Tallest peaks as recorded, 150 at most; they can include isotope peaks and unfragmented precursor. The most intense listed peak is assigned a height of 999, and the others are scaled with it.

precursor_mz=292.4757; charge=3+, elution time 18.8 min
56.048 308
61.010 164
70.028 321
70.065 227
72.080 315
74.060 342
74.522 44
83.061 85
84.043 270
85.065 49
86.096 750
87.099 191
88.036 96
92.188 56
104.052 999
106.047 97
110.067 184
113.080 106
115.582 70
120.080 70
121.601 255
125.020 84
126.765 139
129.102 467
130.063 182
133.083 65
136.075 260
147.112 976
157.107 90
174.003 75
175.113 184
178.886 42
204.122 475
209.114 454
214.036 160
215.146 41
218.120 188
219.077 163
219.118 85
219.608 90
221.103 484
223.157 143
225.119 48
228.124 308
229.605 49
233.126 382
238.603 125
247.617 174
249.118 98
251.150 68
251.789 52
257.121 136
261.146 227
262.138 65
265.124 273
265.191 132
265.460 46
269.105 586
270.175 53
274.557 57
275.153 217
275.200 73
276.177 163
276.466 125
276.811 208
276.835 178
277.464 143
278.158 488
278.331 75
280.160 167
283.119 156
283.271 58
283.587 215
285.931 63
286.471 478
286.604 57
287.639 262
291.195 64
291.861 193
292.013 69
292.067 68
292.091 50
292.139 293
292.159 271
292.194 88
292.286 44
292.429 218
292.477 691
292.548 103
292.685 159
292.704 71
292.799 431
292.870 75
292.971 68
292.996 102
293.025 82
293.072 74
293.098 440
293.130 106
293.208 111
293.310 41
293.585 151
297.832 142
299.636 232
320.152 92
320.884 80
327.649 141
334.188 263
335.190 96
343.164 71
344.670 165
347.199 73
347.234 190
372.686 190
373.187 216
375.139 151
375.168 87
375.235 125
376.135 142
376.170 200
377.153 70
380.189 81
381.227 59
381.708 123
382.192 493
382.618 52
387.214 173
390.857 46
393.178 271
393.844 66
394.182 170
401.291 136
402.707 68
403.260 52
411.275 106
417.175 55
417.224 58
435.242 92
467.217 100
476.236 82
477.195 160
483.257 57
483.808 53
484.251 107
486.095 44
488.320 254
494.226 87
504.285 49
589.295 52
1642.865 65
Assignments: y1 = 147.11 | y1(2+) = 74.06 | y3 = 393.18 | y4 = 494.23 | y4(2+) = 247.62 | y6(2+) = 372.69 | b2 = 269.11 | b3 = 382.19 | b5(2+) = 299.64 | y1-18 = 129.10 | y3-18 = 375.17 | y4-17 = 477.20 | y5-18 = 589.30 | precursor-18(3+) = 286.47 | L/I immonium = 86.10 | M immonium = 104.05
Plausible peptides:
* MHITDMK (confidence 99%)
PTMs: none
Molecular formula: C36H62N10O11S2
Calculated monoisotopic mass: 874.4041 Da
Precursor mass error: +1.3 ppm
Share of listed intensity explained: 25%
Protein: NADH dehydrogenase [ubiquinone] 1 alpha subcomplex subunit 9, mitochondrial (NDUFA9, Q16795)
Organism: Homo sapiens
Precursor neutral mass: 874.405 Da
Order taken from the database: none

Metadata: The specimen is from Homo sapiens. The study tests whether lysine acetylation and protein abundance differ in formalin-fixed paraffin-embedded kidney explant tissue from patients with diabetic kidney disease (n=5) compared with non-diabetic donors (n=7). Total proteome and acetyl-lysine immunoprecipitated peptides were profiled. The deposited runs are group-pooled samples acquired in MS/MS mode to build the peptide identification library. Recorded for this sample: material: kidney explant tissue (formalin-fixed paraffin-embedded); clinical group: non-diabetic control. Protein digestion was performed with trypsin. How were the spectra acquired? On 6550 iFunnel Q-TOF LC/MS, using CID.